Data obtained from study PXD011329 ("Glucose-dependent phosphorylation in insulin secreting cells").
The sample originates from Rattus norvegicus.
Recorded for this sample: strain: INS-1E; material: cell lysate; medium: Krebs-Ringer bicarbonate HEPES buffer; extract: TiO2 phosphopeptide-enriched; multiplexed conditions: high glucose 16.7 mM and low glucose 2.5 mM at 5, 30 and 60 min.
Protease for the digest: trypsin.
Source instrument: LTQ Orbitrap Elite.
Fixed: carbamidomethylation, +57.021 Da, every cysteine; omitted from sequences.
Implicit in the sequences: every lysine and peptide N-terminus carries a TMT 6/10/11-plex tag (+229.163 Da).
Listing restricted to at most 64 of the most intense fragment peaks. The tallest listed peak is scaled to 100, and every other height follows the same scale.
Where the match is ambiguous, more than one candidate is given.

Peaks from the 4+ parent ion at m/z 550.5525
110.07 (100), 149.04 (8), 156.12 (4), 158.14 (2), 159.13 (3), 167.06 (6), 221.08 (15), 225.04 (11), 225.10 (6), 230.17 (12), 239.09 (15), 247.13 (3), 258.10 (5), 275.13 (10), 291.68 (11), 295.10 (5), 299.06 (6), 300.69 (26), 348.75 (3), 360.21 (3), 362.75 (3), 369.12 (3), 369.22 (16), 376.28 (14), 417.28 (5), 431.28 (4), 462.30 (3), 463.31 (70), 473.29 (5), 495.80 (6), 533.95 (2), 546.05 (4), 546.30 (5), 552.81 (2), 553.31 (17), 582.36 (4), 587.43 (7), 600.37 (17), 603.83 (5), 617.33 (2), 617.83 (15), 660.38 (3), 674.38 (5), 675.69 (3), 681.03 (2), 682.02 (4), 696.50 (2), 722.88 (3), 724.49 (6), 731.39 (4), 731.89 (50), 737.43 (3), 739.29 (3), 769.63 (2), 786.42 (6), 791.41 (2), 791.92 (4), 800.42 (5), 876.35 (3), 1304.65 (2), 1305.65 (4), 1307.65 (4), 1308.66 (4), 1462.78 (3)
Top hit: KHHEDEIDHHSK (almost certain)
Modified residues: only the fixed ones; Precursor error: +0.4 ppm; Explained intensity: 74%; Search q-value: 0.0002; Measured neutral mass: 2198.181 Da; Order not shown by the fragments: none
Peak assignments: 376.28: y1; 463.31: y2; 600.37: y3; 300.69: y3 2+; 737.43: y4; 369.22: y4 2+; 587.43: b1; 724.49: b2; 362.75: b2 2+; 431.28: b3 2+; 495.80: b4 2+; 553.31: b5 2+; 617.83: b6 2+; 674.38: b7 2+; 1462.78: b8; 731.89: b8 2+; 800.42: b9 2+; 533.95: b9 3+; 582.36: y3-H2O; 291.68: y3-H2O 2+; 360.21: y4-H2O 2+; 722.88: b8-H2O 2+; 791.41: b9-H2O 2+; 696.50: a2; 546.05: p-H2O 4+; 225.10: int HS; 247.13: int HH-CO; 275.13: int HH; 110.07: H immonium; 230.17: tag ion; 546.30: p-H2O 4+ isotope; 791.92: b9-H2O 2+ isotope